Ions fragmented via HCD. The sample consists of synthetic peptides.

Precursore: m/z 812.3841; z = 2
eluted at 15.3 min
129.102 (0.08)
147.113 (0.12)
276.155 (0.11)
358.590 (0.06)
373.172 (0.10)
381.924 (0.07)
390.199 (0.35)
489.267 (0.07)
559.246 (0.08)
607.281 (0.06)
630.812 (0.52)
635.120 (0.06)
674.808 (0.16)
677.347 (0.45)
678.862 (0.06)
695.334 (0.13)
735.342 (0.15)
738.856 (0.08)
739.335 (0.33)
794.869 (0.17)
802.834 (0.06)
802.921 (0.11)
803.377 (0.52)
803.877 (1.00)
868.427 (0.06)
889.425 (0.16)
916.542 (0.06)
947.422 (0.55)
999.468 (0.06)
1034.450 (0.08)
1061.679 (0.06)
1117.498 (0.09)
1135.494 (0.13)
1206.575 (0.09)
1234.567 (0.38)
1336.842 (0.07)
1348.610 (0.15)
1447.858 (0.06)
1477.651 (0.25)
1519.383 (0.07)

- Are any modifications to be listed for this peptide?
  No modification to report.

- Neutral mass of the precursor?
  1622.754 Da; that is (m/z − 1.00728) times 2.

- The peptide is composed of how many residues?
  14 residues in total.

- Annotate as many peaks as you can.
  803.877 -> parent-NH3++, 947.422 -> b8, 803.377 -> parent-H2O++, 630.812 -> y11++, 677.347 -> y6, 1234.567 -> b11, 390.199 -> y3, 739.335 -> b13++, 1477.651 -> b13, 674.808 -> b12++, 889.425 -> y8, 1348.610 -> b12, 735.342 -> b6, 695.334 -> y12++, 1135.494 -> b10, 147.113 -> y1, 276.155 -> y2, 373.172 -> y3-NH3, 1117.498 -> b10-H2O, 1206.575 -> a11, 559.246 -> b10-H2O++, 129.102 -> y1-H2O, 738.856 -> y13++, 1034.450 -> b9, 489.267 -> y4, 999.468 -> y9-H2O, 607.281 -> b5

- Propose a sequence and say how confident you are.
  FSESRQPDSTVNEK [99%]